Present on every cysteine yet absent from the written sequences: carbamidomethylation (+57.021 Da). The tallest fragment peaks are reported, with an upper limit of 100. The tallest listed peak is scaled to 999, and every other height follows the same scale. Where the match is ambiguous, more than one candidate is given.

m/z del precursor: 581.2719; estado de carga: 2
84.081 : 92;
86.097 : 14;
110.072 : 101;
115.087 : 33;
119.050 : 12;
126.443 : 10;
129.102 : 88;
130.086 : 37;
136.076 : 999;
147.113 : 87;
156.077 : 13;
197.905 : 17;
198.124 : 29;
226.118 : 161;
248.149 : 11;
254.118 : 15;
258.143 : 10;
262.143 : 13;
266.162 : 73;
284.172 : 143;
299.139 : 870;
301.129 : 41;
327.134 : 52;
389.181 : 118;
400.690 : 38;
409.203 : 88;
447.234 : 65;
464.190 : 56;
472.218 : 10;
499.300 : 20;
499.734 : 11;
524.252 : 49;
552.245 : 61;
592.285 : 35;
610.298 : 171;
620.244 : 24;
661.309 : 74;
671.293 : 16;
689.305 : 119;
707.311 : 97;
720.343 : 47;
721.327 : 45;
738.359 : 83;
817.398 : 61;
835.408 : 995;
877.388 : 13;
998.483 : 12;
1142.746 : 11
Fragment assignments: y1 +K = 147.113 | y2 +H = 284.172 | y3 +Y = 447.234 | y4 +Y = 610.298 | y5 +Q = 738.359 | y6 +P = 835.408 | b2 +YY = 327.134 | b4 +PQ = 552.245 | y1-H2O = 129.102 | y1-NH3 = 130.086 | y2-H2O = 266.162 | y4-H2O = 592.285 | y5-NH3 = 721.327 | a2 = 299.139 | a4 = 524.252 | int PQ-CO = 198.124 | int PQ = 226.118 | int YH = 301.129 | int YPQ = 389.181 | int YYH = 464.190 | int PQYYH = 689.305 | imm. K-NH3 = 84.081 | imm. H = 110.072 | imm. Y = 136.076
Suggested sequence: YYPQYYHK (99%)
Modifications: none; Error: +0.1 ppm; Bonds covered: 6 of 7; Source protein: CRAL-TRIO domain-containing protein (SMACR_03703, A0A8S9A4I2); Residues: 104-111; Species: Sordaria macrospora

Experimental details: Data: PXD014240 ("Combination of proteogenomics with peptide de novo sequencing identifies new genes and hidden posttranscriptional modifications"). The biological material was derived from Sordaria macrospora. Recorded for this sample: strain: R19027 (wild type); genotype: wild type; genome: PRJNA391581; material: mycelium; time: 7 days; medium: BMM liquid medium; method: trypsin digestion, pH 8. Proteins were digested with trypsin.